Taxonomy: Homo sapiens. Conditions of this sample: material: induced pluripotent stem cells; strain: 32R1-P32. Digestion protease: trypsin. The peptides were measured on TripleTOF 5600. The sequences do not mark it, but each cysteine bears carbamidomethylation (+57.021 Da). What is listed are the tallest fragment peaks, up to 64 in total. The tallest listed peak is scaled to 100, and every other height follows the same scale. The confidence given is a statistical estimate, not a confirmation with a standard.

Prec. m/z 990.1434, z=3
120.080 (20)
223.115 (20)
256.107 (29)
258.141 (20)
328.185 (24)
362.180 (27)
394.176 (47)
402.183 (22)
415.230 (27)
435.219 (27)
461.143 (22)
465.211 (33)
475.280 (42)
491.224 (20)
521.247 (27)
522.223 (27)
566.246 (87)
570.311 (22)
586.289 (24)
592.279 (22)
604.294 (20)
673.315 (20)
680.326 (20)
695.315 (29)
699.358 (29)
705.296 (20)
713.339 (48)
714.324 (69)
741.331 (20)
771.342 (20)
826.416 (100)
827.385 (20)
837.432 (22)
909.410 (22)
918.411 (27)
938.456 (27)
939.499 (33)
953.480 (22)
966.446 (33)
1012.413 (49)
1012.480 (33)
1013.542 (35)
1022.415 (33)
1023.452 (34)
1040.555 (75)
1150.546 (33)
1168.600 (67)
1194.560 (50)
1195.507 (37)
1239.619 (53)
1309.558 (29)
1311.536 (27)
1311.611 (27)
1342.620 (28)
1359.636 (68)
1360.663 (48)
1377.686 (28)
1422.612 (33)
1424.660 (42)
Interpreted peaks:
394.176  y3 +CSK
465.211  y4 +A
713.339  y6 +FT
826.416  y7 +L
939.499  y8 +L
1040.555  y9 +T
1168.600  y10 +Q
1239.619  y11 +A
1359.636  b11
680.326  b11^2
695.315  y6-H2O
1342.620  b11-NH3
120.080  imm. F
Peptide: MKFDVFEDFISPTTAAQTLLFTACSK
ID confidence: fairly confident
Other possibilities: -
Mods: only the fixed ones | Calculated mass: 2967.4398 Da | Intensity explained: 31% | Source protein: Importin-7 (IPO7, O95373) | Residues: 378-403 | Taxon: Homo sapiens